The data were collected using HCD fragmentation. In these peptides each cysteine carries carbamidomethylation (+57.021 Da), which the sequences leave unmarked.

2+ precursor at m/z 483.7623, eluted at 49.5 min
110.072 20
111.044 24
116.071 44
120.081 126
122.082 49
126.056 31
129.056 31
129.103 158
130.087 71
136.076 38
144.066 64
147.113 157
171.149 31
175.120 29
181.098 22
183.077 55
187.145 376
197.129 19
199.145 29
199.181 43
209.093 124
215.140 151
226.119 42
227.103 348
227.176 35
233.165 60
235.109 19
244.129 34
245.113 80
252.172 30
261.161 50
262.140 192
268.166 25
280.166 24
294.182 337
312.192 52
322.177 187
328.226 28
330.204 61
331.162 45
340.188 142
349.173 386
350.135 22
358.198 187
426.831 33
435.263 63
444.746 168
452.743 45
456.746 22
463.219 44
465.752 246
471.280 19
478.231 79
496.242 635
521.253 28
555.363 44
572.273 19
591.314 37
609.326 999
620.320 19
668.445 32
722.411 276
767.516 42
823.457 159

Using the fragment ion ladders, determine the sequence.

Given a precursor m/z of 483.7623 and a charge of 2+, the neutral mass equals 965.510 Da.

The y ladder begins at 19.018 (water plus a proton) and is read from the C-terminus:
y1 147.113: +128.095 = K
y2 262.140: +115.027 = D
y3 349.173: +87.033 = S
y4 496.242: +147.069 = F
y5 609.326: +113.084 = L/I
y6 722.411: +113.085 = L/I
y7 823.457: +101.046 = T
Mass difference, last y ion to MH+: 143.06 = T with the terminal +42.01

Reading the b ions from the N-terminus, with a proton (1.007) as the start:
b1 144.066: +143.059 = T with the terminal +42.01
b2 245.113: +101.047 = T
b3 358.198: +113.085 = L/I
b4 471.280: +113.082 = L/I

For the matched peptide, [Acetyl]-TTLLFSDK, the calculated mass is 965.507 Da. The mass differences alone cannot distinguish L from I.

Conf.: 99%
Peak labels:
147.113 y1
262.140 y2
349.173 y3
496.242 y4
609.326 y5
722.411 y6
823.457 y7
144.066 b1
245.113 b2
358.198 b3
471.280 b4
129.103 y1-H2O
130.087 y1-NH3
244.129 y2-H2O
331.162 y3-H2O
478.231 y4-H2O
591.314 y5-H2O
227.103 b2-H2O
340.188 b3-H2O
116.071 a1
330.204 a3
187.145 TL-CO internal
197.129 TL-H2O internal
199.181 LL-CO internal
215.140 TL internal
227.176 LL internal
233.165 LF-CO internal
235.109 FS internal
261.161 LF internal
328.226 TLL internal
350.135 FSD internal
463.219 LFSD internal
120.081 imm F